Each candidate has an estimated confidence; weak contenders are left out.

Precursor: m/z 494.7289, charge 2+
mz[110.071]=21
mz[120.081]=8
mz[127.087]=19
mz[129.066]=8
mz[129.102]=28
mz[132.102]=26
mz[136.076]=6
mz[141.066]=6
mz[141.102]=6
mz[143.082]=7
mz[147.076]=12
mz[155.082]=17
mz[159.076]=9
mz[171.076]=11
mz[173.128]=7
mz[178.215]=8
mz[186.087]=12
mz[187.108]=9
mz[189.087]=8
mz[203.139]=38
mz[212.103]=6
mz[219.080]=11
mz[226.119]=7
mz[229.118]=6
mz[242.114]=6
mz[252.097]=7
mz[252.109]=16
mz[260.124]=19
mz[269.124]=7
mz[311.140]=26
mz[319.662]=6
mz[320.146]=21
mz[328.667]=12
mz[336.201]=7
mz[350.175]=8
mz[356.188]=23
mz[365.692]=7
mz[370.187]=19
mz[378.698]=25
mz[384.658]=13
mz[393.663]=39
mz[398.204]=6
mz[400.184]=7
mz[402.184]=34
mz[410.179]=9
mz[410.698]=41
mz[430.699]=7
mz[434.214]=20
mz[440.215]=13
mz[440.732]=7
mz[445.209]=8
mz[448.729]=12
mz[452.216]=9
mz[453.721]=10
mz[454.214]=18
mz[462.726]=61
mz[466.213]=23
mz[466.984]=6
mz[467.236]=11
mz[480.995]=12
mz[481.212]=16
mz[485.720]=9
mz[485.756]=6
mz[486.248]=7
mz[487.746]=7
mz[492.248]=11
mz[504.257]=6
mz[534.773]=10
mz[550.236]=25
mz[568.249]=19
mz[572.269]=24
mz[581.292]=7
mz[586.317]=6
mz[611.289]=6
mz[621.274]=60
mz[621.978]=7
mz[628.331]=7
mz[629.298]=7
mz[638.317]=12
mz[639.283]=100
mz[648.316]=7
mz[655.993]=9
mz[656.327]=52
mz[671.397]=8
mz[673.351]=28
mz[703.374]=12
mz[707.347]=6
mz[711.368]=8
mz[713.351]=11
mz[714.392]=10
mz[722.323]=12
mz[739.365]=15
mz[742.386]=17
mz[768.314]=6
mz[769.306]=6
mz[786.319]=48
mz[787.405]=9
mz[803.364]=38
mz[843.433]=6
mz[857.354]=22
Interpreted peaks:
132.102,y1+
203.139,y2+
350.175,y3+
252.109,b2+
410.179,b4+
481.212,b5+
568.249,b6+
639.283,b7+
320.146,b7++
786.319,b8+
393.663,b8++
857.354,b9+
586.317,y7-CH4SO+
673.351,y8-CH4SO+
550.236,b6-H2O+
621.274,b7-H2O+
722.323,b8-CH4SO+
768.314,b8-H2O+
384.658,b8-H2O++
611.289,a7+
485.720,p-H2O++
110.071,imm(H)
Shortlist:
#1 NHSAASAM[Oxidation]AL, probability 0.99
Modifications: oxidation on M8; Calculated monoisotopic mass: 987.4444 Da; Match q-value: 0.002; Protein: Muscleblind-like protein 3 (MBNL3, Q9NUK0); Organism: Homo sapiens

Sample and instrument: Sample origin: Homo sapiens. Conditions of this sample: extract: HLA-I bound peptides (immunoprecipitation). The peptides were measured without protease digestion. How were the spectra acquired? On Orbitrap Fusion Lumos, using HCD.